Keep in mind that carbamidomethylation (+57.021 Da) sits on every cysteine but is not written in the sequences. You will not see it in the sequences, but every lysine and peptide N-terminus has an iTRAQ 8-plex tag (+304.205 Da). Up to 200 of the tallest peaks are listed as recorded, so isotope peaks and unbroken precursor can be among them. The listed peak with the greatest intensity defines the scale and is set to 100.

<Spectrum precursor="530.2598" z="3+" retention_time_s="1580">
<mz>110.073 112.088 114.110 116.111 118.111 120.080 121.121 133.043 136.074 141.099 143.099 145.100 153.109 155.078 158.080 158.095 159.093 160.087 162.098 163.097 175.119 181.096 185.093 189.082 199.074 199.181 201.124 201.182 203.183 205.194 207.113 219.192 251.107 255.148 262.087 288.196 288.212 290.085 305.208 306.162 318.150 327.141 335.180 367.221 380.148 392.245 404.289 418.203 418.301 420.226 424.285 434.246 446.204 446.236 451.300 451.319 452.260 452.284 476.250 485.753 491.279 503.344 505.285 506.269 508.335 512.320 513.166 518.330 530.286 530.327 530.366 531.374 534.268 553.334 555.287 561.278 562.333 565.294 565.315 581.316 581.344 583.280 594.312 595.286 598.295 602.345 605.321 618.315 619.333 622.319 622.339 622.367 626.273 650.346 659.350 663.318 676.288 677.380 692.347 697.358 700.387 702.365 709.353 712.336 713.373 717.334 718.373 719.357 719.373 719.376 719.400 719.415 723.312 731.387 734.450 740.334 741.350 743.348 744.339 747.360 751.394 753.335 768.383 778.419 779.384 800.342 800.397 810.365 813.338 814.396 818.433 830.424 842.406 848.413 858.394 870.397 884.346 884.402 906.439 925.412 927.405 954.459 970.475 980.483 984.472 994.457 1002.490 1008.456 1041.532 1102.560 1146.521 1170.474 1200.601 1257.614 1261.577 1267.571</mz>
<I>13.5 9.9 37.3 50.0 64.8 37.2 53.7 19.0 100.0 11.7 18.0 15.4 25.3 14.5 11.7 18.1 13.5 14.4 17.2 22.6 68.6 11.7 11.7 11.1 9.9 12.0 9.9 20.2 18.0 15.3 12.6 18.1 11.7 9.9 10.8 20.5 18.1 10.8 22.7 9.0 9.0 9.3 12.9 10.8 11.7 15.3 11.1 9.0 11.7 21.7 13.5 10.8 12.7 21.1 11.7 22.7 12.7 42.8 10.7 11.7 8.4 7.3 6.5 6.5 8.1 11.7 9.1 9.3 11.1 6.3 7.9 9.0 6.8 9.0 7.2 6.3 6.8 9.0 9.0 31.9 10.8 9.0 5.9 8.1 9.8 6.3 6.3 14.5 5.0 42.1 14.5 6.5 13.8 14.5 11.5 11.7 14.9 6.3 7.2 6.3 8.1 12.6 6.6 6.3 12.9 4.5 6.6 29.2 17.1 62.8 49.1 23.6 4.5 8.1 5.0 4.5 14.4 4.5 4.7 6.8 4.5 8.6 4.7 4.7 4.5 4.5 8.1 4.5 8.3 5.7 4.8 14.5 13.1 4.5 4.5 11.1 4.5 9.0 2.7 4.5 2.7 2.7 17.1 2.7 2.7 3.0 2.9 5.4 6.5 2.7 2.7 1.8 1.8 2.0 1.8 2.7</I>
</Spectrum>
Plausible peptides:
- FECEPGYQVR, 0.99
Mods: only the fixed ones; Formula: C63[13C]7H105N18[15N]O21S; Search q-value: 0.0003; Taxon: Felis catus; Neutral mass: 1587.758 Da
Annotated peaks: 175.119 y1; 565.315 y4; 622.339 y5; 719.376 y6; 848.413 y7; 1008.456 y8; 452.284 b1; 581.316 b2; 741.350 b3; 870.397 b4; 158.095 y1-17; 702.365 y6-17; 830.424 y7-18; 424.285 a1; 553.334 a2; 713.373 a3; 842.406 a4; 446.204 int(PGYQ); 112.088 R-17 immonium; 133.043 C(cam) immonium; 136.074 Y immonium; 114.110 tag reporter; 116.111 tag reporter; 118.111 tag reporter; 121.121 tag reporter

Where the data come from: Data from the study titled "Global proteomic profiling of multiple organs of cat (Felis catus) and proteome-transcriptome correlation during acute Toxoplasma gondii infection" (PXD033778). The biological material was derived from Felis catus. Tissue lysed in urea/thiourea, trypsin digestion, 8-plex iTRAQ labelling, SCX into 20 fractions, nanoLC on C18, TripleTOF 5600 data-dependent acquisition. Conditions of this sample: time: 7 days post-infection. The proteins underwent trypsin digestion. Data were collected on TripleTOF 5600.